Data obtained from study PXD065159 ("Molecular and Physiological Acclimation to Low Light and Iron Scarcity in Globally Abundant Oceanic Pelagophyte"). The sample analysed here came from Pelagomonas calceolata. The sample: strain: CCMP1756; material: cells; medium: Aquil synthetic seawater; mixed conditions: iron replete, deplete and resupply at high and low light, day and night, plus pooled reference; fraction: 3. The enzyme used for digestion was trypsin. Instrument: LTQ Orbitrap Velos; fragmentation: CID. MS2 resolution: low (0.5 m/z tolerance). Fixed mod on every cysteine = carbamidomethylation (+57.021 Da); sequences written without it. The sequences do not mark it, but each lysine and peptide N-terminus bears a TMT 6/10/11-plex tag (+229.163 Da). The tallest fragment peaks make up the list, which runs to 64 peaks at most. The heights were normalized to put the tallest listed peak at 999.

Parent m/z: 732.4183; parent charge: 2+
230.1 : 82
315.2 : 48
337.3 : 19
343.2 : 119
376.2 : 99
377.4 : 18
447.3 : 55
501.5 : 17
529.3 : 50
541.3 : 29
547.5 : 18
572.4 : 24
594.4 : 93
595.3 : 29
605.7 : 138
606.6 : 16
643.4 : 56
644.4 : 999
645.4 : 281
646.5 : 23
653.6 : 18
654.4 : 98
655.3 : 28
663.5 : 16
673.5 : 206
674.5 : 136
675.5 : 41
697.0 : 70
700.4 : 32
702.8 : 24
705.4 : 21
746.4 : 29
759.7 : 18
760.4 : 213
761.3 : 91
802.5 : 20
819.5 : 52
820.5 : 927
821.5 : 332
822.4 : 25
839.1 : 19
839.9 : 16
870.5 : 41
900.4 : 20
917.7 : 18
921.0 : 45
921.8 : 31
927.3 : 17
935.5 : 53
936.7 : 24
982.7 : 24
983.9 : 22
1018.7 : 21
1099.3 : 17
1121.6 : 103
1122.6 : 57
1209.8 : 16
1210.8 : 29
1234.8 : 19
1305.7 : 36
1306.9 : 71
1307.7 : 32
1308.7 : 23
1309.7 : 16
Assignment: IWDPEFAK
Estimated confidence: secure
PTMs: only the fixed ones
Molecular formula: C65[13C]8H108N12[15N]2O17
Precursor error: -0.4 ppm
Intensity explained: 63%
Bond coverage: 6 of 7
From protein: Uncharacterized protein (PCAL00307_LOCUS8140, A0A7S3ZSP9)
Location: 111-118
Species: Pelagomonas calceolata
Measured neutral mass: 1462.822 Da
Order not shown by the fragments: P4-E5
Assigned peaks:
376.2,y1 +K
447.3,y2 +A
594.4,y3 +F
820.5,y5 +PE
935.5,y6 +D
1121.6,y7 +W
343.2,b1 +I
529.3,b2 +W
644.4,b3 +D
870.5,b5 +PE
705.4,y4-H2O
802.5,y5-H2O
315.2,a1
377.4,y1 iso1
595.3,y3 iso1
645.4,b3 iso1
821.5,y5 iso1
936.7,y6 iso1
1122.6,y7 iso1